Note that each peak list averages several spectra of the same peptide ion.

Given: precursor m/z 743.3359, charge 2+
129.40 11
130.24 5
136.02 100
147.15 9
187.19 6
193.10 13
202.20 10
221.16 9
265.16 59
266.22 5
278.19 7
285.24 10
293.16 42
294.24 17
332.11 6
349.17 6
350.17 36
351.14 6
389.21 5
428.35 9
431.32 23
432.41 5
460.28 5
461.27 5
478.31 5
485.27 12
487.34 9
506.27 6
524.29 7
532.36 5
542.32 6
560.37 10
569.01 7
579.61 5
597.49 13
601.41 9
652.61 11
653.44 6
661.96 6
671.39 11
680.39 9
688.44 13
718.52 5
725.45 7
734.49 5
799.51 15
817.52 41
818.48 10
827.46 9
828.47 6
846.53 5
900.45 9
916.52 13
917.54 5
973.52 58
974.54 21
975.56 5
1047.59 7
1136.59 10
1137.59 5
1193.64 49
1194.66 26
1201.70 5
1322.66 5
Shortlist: {"YEGYGVEQEHFK": "99%"}
Modifications: none
Cleavages seen: 10 of 11
Ions assigned:
265.16: a2
973.52: y8
1193.64: y10
293.16: b2
817.52: y6
350.17: b3
1194.66: y10 M+1
431.32: y3
974.54: y8 M+1
294.24: y2
799.51: y6-H2O
688.44: y5
597.49: y10++
916.52: y7
485.27: a4
671.39: y5-NH3
818.48: y6 M+1
560.37: y4
1136.59: y9
147.15: y1
487.34: y8++
569.01: y9++
332.11: b3-H2O
351.14: b3 M+1
917.54: y7 M+1
1137.59: y9 M+1
478.31: y8-H2O++
734.49: precursor-H2O++
432.41: y3 M+1

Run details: The specimen is from Zea mays. Fragmentation was done with HCD. Expect fragment mass errors of up to 0.5 m/z.